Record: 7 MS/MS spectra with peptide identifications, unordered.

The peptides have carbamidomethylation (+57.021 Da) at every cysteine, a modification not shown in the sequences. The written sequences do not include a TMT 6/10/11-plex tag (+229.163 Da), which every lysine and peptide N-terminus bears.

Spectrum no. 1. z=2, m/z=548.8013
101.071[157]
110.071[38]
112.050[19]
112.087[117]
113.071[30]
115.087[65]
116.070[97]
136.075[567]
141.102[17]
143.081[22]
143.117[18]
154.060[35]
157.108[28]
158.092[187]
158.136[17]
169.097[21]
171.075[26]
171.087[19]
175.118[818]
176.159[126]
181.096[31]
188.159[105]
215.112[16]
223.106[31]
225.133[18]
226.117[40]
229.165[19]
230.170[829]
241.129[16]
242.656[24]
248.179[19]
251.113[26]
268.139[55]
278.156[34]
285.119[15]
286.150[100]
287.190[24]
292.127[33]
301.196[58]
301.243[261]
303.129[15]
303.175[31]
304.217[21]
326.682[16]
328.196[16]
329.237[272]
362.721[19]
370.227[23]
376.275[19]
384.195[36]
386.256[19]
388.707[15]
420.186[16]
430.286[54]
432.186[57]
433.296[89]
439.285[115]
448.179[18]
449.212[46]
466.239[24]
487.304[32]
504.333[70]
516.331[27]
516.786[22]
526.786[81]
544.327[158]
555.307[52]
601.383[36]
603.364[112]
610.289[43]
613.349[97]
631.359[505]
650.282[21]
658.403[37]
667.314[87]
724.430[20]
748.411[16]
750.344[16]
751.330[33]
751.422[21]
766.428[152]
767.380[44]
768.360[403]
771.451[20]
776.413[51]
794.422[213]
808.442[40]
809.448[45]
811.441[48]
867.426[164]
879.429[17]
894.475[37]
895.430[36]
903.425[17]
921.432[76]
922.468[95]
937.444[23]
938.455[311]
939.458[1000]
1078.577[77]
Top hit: VTGGSYQR (prob. 0.99)
Explained intensity: 58%; Observed mass: 1095.588 Da; Order taken from the database: none
Peak labels: Q immonium at 101.071; R-NH3 immonium at 112.087; Y immonium at 136.075; y1-H2O+ at 157.108; y1-NH3+ at 158.092; y1+ at 175.118; whole tag at 230.170; y2-NH3+ at 286.150; internal YQ at 292.127; a1+ at 301.243; internal TGGS at 303.129; y2+ at 303.175; b1+ at 329.237; b2+ at 430.286; y3-NH3+ at 449.212; y3+ at 466.239; b3+ at 487.304; a4+ at 516.331; b4+ at 544.327; a5+ at 603.364; y5+ at 610.289; b5-H2O+ at 613.349; b5+ at 631.359; y6-NH3+ at 650.282; y6+ at 667.314; y7-H2O+ at 750.344; y7-NH3+ at 751.330; a6+ at 766.428; y7+ at 768.360; b6-H2O+ at 776.413; b6+ at 794.422

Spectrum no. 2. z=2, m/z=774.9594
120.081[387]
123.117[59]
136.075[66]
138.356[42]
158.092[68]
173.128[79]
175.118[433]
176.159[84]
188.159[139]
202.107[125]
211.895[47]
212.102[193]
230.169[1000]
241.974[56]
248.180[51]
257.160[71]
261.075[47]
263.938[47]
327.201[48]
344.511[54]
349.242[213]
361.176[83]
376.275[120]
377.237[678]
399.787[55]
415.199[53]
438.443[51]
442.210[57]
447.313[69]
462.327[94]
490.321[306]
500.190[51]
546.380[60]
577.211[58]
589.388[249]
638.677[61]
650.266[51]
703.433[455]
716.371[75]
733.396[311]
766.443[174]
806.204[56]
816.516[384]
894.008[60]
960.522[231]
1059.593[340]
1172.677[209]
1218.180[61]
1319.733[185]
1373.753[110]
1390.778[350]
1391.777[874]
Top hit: FIVNLPNFTVR (prob. 0.99)
Explained intensity: 64%; Observed mass: 1547.904 Da; Order taken from the database: P6-V10
Peak labels: F immonium at 120.081; y1-NH3+ at 158.092; y1+ at 175.118; internal PN at 212.102; whole tag at 230.169; y2-NH3+ at 257.160; internal IVN at 327.201; a1+ at 349.242; b1+ at 377.237; a2+ at 462.327; b2+ at 490.321; b3+ at 589.388; b4+ at 703.433; y6-NH3+ at 716.371; y6+ at 733.396; prec-NH3++ at 766.443; b5+ at 816.516; y8+ at 960.522; y9+ at 1059.593; y10+ at 1172.677

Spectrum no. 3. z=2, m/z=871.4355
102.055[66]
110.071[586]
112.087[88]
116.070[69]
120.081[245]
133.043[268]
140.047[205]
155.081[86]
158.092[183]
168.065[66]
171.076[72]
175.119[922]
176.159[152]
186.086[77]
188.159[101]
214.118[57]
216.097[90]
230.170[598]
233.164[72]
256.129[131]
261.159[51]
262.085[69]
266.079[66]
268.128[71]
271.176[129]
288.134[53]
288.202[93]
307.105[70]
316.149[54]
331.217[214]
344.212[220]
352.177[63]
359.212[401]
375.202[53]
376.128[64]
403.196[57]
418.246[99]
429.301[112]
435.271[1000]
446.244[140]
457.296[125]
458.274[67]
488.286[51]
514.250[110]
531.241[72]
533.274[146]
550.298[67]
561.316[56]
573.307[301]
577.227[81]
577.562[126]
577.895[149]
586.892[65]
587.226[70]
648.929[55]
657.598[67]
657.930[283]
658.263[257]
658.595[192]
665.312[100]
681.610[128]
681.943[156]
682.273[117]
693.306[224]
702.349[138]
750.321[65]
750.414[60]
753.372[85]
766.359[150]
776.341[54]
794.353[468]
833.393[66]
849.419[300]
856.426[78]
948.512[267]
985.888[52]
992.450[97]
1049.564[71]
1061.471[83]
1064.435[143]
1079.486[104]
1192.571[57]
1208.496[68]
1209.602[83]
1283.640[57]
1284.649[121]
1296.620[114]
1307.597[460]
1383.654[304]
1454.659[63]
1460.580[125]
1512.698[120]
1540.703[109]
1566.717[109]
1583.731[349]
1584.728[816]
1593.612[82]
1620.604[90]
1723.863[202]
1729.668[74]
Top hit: ESSCTPTSIDFLR (prob. 0.99)
Explained intensity: 47%; Observed mass: 1740.856 Da; Order taken from the database: P6-T7
Peak labels: E immonium at 102.055; R-NH3 immonium at 112.087; F immonium at 120.081; C(cam) immonium at 133.043; y1-NH3+ at 158.092; y1+ at 175.119; whole tag at 230.170; y2-NH3+ at 271.176; y2+ at 288.202; internal SID at 316.149; a1+ at 331.217; b1+ at 359.212; a2+ at 418.246; y3+ at 435.271; b2+ at 446.244; internal PTSID at 514.250; b3+ at 533.274; y4+ at 550.298; a4+ at 665.312; b4+ at 693.306; y6+ at 750.414; a5+ at 766.359; b5-H2O+ at 776.341; b5+ at 794.353; y8+ at 948.512; b7+ at 992.450; y9+ at 1049.564; b8-H2O+ at 1061.471; b8+ at 1079.486; b9+ at 1192.571; y11+ at 1296.620; b10+ at 1307.597; y12+ at 1383.654; b11+ at 1454.659

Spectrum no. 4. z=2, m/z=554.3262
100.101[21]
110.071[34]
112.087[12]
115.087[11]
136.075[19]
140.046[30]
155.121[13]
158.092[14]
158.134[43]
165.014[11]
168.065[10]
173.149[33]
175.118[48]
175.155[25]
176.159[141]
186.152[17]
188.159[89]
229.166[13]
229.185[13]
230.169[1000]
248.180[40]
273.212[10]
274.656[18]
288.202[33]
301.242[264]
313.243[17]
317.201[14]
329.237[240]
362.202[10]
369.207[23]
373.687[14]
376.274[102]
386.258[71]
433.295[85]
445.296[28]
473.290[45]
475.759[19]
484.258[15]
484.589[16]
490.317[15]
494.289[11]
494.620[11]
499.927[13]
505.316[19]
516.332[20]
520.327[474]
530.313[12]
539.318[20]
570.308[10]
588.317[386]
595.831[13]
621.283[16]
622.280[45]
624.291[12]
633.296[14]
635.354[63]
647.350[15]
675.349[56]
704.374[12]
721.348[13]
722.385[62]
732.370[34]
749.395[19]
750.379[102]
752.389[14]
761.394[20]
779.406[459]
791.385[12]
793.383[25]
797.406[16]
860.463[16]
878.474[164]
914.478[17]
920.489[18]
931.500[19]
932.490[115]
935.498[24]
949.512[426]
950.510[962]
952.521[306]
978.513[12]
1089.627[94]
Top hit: VGSDSGK (prob. 0.99)
Explained intensity: 50%; Observed mass: 1106.638 Da; Order taken from the database: none
Peak labels: whole tag at 230.169; a1+ at 301.242; b1+ at 329.237; y1+ at 376.274; b2+ at 386.258; y2+ at 433.295; a3+ at 445.296; b3+ at 473.290; y3+ at 520.327; b4-H2O+ at 570.308; b4+ at 588.317; y4+ at 635.354; a5+ at 647.350; b5+ at 675.349; y5-H2O+ at 704.374; y5+ at 722.385; b6+ at 732.370; y6-H2O+ at 761.394; y6+ at 779.406

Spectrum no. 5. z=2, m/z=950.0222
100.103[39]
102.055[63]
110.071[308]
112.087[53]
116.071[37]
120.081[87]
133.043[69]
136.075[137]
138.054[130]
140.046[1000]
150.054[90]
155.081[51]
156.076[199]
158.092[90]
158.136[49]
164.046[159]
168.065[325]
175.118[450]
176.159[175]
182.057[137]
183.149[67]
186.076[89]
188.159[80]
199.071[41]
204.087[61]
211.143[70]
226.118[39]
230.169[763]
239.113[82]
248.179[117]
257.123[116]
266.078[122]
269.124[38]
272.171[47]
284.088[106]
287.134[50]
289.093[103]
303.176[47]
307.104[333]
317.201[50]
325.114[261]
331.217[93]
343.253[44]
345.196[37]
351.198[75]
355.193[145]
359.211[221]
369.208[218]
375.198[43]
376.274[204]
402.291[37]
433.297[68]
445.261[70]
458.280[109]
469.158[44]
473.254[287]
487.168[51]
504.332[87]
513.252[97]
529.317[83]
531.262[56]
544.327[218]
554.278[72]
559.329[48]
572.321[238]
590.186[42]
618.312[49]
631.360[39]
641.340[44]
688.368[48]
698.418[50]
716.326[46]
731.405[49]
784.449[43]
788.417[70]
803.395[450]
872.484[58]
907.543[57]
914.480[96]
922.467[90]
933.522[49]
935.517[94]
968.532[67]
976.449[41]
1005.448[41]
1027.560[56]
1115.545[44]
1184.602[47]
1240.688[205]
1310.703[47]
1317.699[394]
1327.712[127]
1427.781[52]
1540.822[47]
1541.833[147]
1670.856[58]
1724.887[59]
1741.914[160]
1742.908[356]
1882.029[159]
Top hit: ENVSPSAISSPILAER (prob. 0.99)
Explained intensity: 28%; Observed mass: 1898.030 Da; Order taken from the database: P5-A7, P11-L13, A14-E15
Peak labels: E immonium at 102.055; R-NH3 immonium at 112.087; y1-NH3+ at 158.092; y1+ at 175.118; whole tag at 230.169; y2-NH3+ at 287.134; a1+ at 331.217; b1+ at 359.211; y3+ at 375.198; a2+ at 445.261; b2+ at 473.254; a3+ at 544.327; b3+ at 572.321; b4-H2O+ at 641.340; y6+ at 698.418; y8+ at 872.484; b7+ at 914.480; y9-NH3+ at 968.532; b8+ at 1027.560; b10-NH3+ at 1184.602; y12+ at 1240.688; y13-NH3+ at 1310.703; y13+ at 1327.712; y15+ at 1540.822

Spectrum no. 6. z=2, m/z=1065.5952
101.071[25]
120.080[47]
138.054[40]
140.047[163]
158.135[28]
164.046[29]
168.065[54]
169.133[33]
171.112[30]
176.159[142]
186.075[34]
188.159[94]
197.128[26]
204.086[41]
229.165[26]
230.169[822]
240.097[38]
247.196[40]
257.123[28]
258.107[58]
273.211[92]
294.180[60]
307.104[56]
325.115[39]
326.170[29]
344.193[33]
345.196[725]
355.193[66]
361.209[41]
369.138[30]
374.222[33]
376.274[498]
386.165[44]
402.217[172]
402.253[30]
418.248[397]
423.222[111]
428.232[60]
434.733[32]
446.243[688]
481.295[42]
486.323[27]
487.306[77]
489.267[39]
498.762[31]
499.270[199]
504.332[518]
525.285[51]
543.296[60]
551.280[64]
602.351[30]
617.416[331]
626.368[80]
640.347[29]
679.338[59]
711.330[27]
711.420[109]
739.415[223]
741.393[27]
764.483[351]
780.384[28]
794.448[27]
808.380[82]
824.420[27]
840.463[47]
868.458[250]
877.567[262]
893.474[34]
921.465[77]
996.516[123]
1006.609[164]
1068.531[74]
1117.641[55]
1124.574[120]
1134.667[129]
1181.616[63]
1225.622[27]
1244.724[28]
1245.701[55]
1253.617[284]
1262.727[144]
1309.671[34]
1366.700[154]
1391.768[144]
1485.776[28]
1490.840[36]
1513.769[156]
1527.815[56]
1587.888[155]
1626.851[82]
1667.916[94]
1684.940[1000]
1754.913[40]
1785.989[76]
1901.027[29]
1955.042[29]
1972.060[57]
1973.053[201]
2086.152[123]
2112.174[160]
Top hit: DTPPVEQQELFIQK (prob. 0.99)
Explained intensity: 76%; Observed mass: 2129.176 Da; Order taken from the database: none
Peak labels: Q immonium at 101.071; F immonium at 120.080; internal PV-CO at 169.133; internal PV at 197.128; whole tag at 230.169; internal EQ-H2O at 240.097; internal QQ at 257.123; internal EQ at 258.107; internal PPV at 294.180; internal PVE at 326.170; b1+ at 345.196; y1+ at 376.274; internal EQQ at 386.165; a2+ at 418.248; internal PPVE at 423.222; b2-H2O+ at 428.232; b2+ at 446.243; y2-H2O+ at 486.323; y2-NH3+ at 487.306; y2+ at 504.332; b3-H2O+ at 525.285; b3+ at 543.296; internal PPVEQ at 551.280; y3+ at 617.416; b4+ at 640.347; internal PPVEQQ at 679.338; internal PVEQQE at 711.330; a5+ at 711.420; b5+ at 739.415; y4+ at 764.483; y11++ at 794.448; a6+ at 840.463; b6+ at 868.458; y5+ at 877.567; b7+ at 996.516; y6+ at 1006.609; y7-NH3+ at 1117.641; b8+ at 1124.574; y7+ at 1134.667; a9+ at 1225.622; y8-H2O+ at 1244.724; y8-NH3+ at 1245.701; b9+ at 1253.617; y8+ at 1262.727; b10+ at 1366.700; y9+ at 1391.768; a11+ at 1485.776; y10+ at 1490.840; b11+ at 1513.769; y11+ at 1587.888; b12+ at 1626.851; y12-NH3+ at 1667.916; y12+ at 1684.940; b13+ at 1754.913; y13+ at 1785.989

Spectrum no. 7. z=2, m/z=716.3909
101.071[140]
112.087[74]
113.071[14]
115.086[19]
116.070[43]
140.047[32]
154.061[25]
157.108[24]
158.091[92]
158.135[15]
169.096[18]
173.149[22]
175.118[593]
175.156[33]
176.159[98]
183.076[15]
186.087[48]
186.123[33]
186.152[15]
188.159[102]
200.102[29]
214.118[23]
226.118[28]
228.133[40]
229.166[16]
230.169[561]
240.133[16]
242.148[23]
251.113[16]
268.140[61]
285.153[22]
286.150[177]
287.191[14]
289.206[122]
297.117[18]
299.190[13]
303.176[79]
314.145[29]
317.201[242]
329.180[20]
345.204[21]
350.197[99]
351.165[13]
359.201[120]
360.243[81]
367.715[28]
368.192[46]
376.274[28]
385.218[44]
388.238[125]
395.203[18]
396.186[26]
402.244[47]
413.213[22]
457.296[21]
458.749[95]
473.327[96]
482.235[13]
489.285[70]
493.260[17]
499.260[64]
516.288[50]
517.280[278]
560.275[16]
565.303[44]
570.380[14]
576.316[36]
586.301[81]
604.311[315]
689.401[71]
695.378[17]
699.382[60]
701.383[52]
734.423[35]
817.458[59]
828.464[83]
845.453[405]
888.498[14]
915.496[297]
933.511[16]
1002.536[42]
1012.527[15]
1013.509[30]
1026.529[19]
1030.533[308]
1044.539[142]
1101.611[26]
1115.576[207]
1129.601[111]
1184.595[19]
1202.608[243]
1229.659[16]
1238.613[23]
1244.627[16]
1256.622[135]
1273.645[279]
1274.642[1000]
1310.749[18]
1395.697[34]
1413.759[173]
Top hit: SAESLQANVQR (prob. 0.99)
Explained intensity: 61%; Observed mass: 1430.767 Da; Order taken from the database: L5-Q6
Peak labels: Q immonium at 101.071; R-NH3 immonium at 112.087; y1-H2O+ at 157.108; y1-NH3+ at 158.091; y1+ at 175.118; internal AN at 186.087; internal NV-CO at 186.123; internal QA at 200.102; internal NV at 214.118; internal VQ at 228.133; whole tag at 230.169; internal LQ at 242.148; internal ANV at 285.153; y2-NH3+ at 286.150; a1+ at 289.206; y2+ at 303.176; internal QAN at 314.145; b1+ at 317.201; internal SLQ at 329.180; a2+ at 360.243; y3-NH3+ at 385.218; b2+ at 388.238; y3+ at 402.244; internal QANV at 413.213; a3+ at 489.285; y4-NH3+ at 499.260; y4+ at 516.288; b3+ at 517.280; a4+ at 576.316; b4-H2O+ at 586.301; b4+ at 604.311; b5-H2O+ at 699.382; a6+ at 817.458; y7+ at 828.464; b6+ at 845.453; y8+ at 915.496; a8+ at 1002.536; b8-H2O+ at 1012.527; b8-NH3+ at 1013.509; y9-H2O+ at 1026.529; b8+ at 1030.533; y9+ at 1044.539; a9+ at 1101.611; y10+ at 1115.576; b9+ at 1129.601

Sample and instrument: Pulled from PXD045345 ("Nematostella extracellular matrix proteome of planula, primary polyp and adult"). The specimen is from Nematostella vectensis. The digestion used trypsin. The spectra were recorded on Q Exactive.